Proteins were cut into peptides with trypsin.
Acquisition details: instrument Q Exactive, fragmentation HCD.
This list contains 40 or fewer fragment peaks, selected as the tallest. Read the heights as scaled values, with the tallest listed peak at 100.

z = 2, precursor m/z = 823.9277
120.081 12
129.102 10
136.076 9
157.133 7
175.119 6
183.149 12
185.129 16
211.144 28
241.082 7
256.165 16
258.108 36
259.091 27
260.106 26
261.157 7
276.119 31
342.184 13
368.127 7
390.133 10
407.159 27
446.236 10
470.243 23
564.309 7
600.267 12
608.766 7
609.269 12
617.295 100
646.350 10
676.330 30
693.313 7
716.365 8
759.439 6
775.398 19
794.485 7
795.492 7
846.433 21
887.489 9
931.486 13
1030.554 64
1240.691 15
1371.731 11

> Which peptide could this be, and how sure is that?
IAAVGKDEFVPLMQE
Estimated confidence: 99%

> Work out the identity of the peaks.
276.119 y2
407.159 y3
617.295 y5
716.365 y6
185.129 b2
256.165 b3
931.486 b9
1030.554 b10
564.309 b11++
1240.691 b12
1371.731 b13
258.108 y2-H2O
259.091 y2-NH3
390.133 y3-NH3
600.267 y5-NH3
157.133 a2
183.149 internal-PL-CO
211.144 internal-PL
260.106 internal-MQ
342.184 internal-PLM
470.243 internal-PLMQ
120.081 Imm-F

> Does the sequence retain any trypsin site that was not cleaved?
1 altogether: after K6.